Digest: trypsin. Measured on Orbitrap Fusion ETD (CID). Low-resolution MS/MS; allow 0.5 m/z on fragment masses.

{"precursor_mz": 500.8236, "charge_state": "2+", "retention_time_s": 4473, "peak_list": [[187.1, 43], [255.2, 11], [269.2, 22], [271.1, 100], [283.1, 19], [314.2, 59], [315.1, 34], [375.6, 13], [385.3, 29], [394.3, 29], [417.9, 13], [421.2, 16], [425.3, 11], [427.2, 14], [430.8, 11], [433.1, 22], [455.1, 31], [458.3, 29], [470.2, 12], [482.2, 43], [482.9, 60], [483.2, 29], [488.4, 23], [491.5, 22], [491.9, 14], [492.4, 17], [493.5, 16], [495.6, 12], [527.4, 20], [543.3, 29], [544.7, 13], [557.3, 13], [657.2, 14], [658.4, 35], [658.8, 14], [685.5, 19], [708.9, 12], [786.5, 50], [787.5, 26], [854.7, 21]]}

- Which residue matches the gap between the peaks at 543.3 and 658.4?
  The observed gap, 115.1, agrees with the residue mass of aspartate (D), 115.0.

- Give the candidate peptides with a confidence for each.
  TLKDVIALK (very strong)

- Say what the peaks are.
  y7 at 786.5 | a2 at 187.1 | y6 at 658.4 | y5 at 543.3 | b4 at 458.3 | y7 isotope at 787.5 | b8 at 854.7 | parent-H2O^2+ at 491.9 | b5 at 557.3